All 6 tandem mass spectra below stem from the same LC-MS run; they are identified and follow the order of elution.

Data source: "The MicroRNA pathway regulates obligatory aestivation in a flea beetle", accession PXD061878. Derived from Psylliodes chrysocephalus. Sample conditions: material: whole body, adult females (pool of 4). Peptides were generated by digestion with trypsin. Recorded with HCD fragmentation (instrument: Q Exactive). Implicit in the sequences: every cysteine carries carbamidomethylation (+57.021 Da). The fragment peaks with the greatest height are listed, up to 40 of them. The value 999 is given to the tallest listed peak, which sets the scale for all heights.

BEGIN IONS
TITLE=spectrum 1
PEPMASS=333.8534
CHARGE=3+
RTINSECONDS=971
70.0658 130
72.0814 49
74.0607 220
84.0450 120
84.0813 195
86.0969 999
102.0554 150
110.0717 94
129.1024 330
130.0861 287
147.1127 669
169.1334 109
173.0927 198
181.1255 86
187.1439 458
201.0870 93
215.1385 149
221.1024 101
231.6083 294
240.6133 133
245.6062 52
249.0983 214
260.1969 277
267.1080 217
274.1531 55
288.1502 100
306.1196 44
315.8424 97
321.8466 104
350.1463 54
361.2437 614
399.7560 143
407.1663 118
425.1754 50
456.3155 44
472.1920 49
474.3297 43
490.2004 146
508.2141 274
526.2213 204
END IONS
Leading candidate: EHTGTLTIK
Probability: 0.99
Cleavages seen: 6 of 8
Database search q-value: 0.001
Precursor neutral mass: 998.538 Da
Ions assigned:
m/z 74.0607: y1++
m/z 84.0450: E-H2O immonium
m/z 84.0813: K-NH3 immonium
m/z 86.0969: L/I immonium
m/z 102.0554: a1+
m/z 110.0717: H immonium
m/z 129.1024: y1-H2O+
m/z 130.0861: y1-NH3+
m/z 147.1127: y1+
m/z 181.1255: y3++
m/z 187.1439: TL-CO internal
m/z 215.1385: TL internal
m/z 249.0983: b2-H2O+
m/z 260.1969: y2+
m/z 267.1080: b2+
m/z 350.1463: b3-H2O+
m/z 361.2437: y3+
m/z 407.1663: b4-H2O+
m/z 425.1754: b4+
m/z 456.3155: y4-H2O+
m/z 474.3297: y4+
m/z 508.2141: b5-H2O+
m/z 526.2213: b5+

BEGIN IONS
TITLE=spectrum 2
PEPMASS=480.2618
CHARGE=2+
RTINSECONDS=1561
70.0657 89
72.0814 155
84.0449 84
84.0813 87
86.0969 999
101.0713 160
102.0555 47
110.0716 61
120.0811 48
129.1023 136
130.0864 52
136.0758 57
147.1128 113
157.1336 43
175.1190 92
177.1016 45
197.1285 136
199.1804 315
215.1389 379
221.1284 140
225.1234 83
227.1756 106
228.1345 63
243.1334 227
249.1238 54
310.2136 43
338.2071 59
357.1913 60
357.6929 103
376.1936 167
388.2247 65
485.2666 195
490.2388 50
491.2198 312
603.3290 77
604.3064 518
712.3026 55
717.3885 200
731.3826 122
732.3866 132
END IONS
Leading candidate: ELILDNSR
Probability: 0.99
Cleavages seen: 5 of 7
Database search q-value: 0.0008
Precursor neutral mass: 958.509 Da
Ions assigned:
m/z 84.0449: E-H2O immonium
m/z 86.0969: L/I immonium
m/z 102.0555: a1+
m/z 175.1190: y1+
m/z 199.1804: LI-CO internal
m/z 215.1389: a2+
m/z 225.1234: b2-H2O+
m/z 227.1756: LI internal
m/z 243.1334: b2+
m/z 338.2071: b3-H2O+
m/z 376.1936: y3+
m/z 491.2198: y4+
m/z 604.3064: y5+
m/z 717.3885: y6+

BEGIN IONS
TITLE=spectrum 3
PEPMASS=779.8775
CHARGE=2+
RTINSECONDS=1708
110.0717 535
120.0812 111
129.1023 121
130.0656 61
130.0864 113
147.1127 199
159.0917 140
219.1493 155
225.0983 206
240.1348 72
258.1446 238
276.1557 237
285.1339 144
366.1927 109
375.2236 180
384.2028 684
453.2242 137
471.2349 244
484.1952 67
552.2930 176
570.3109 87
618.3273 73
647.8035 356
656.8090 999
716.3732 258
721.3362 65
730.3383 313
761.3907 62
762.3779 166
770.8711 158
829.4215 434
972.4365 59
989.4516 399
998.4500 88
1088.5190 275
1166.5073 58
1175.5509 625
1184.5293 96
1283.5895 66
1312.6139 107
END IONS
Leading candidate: VFHSVCPNGWVEK
Probability: 0.99
Cleavages seen: 10 of 12
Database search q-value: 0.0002
Precursor neutral mass: 1557.740 Da
Ions assigned:
m/z 110.0717: H immonium
m/z 120.0812: F immonium
m/z 129.1023: y1-H2O+
m/z 130.0864: y1-NH3+
m/z 147.1127: y1+
m/z 159.0917: W immonium
m/z 219.1493: a2+
m/z 225.0983: HS internal
m/z 258.1446: y2-H2O+
m/z 276.1557: y2+
m/z 285.1339: FH internal
m/z 366.1927: b3-H2O+
m/z 375.2236: y3+
m/z 384.2028: b3+
m/z 453.2242: b4-H2O+
m/z 471.2349: b4+
m/z 484.1952: HSVC internal
m/z 552.2930: b5-H2O+
m/z 618.3273: y5+
m/z 647.8035: y11-H2O++
m/z 656.8090: y11++
m/z 721.3362: y12-H2O++
m/z 730.3383: b6+
m/z 770.8711: precursor-H2O++
m/z 829.4215: y7+
m/z 989.4516: y8+
m/z 998.4500: b9+
m/z 1088.5190: y9+
m/z 1175.5509: y10+
m/z 1184.5293: b10+
m/z 1283.5895: b11+
m/z 1312.6139: y11+

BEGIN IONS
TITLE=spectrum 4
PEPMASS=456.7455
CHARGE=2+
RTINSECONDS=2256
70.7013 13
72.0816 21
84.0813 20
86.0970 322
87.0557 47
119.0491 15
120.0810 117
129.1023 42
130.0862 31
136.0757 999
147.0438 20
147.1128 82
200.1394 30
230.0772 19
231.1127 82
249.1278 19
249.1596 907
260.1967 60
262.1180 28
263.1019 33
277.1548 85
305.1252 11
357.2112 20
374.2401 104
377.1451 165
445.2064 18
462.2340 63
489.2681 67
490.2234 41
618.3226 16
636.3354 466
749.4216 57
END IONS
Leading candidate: YIFDNIK
Probability: 0.99
Cleavages seen: 6 of 6
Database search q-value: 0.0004
Precursor neutral mass: 911.476 Da
Ions assigned:
m/z 84.0813: K-NH3 immonium
m/z 86.0970: L/I immonium
m/z 87.0557: N immonium
m/z 120.0810: F immonium
m/z 129.1023: y1-H2O+
m/z 130.0862: y1-NH3+
m/z 136.0757: Y immonium
m/z 147.1128: y1+
m/z 230.0772: DN internal
m/z 249.1596: a2+
m/z 260.1967: y2+
m/z 263.1019: FD internal
m/z 277.1548: b2+
m/z 357.2112: y3-NH3+
m/z 374.2401: y3+
m/z 377.1451: FDN internal
m/z 489.2681: y4+
m/z 618.3226: y5-H2O+
m/z 636.3354: y5+
m/z 749.4216: y6+

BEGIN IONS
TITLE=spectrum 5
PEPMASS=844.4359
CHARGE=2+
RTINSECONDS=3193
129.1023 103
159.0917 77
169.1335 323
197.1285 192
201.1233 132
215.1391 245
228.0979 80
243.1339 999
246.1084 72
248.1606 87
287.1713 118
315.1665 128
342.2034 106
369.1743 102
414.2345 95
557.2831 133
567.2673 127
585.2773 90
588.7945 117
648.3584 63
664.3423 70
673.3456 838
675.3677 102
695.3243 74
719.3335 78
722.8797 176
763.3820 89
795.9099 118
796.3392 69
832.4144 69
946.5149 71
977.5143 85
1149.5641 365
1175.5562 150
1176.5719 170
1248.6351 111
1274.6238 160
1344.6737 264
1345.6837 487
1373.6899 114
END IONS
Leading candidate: ASGVVVDDLIDNSEVR
Probability: 0.90
Cleavages seen: 5 of 15
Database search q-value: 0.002
Precursor neutral mass: 1686.857 Da
Ions assigned:
m/z 287.1713: a4+
m/z 315.1665: b4+
m/z 414.2345: b5+
m/z 719.3335: y6+
m/z 832.4144: y7+
m/z 1175.5562: y10+
m/z 1274.6238: y11+
m/z 1373.6899: y12+

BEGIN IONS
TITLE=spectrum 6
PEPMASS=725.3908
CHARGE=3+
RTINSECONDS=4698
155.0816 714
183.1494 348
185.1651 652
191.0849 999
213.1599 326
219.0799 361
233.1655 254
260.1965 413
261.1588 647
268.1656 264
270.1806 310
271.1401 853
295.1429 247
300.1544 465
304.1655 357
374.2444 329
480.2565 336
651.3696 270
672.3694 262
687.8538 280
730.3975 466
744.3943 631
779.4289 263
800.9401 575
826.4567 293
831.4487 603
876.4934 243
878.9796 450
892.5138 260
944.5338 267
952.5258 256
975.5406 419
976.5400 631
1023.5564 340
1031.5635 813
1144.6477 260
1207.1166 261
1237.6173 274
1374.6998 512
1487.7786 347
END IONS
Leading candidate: AAQFGVILDDISLTHLTFGR
Probability: 0.99
Cleavages seen: 11 of 19
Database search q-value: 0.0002
Precursor neutral mass: 2173.151 Da
Ions assigned:
m/z 270.1806: GVI internal
m/z 271.1401: b3+
m/z 304.1655: FGV internal
m/z 480.2565: y4+
m/z 687.8538: y12++
m/z 730.3975: y6+
m/z 744.3943: y13++
m/z 800.9401: y14++
m/z 831.4487: y7+
m/z 878.9796: y16++
m/z 944.5338: y8+
m/z 952.5258: y17++
m/z 1031.5635: y9+
m/z 1144.6477: y10+
m/z 1374.6998: y12+
m/z 1487.7786: y13+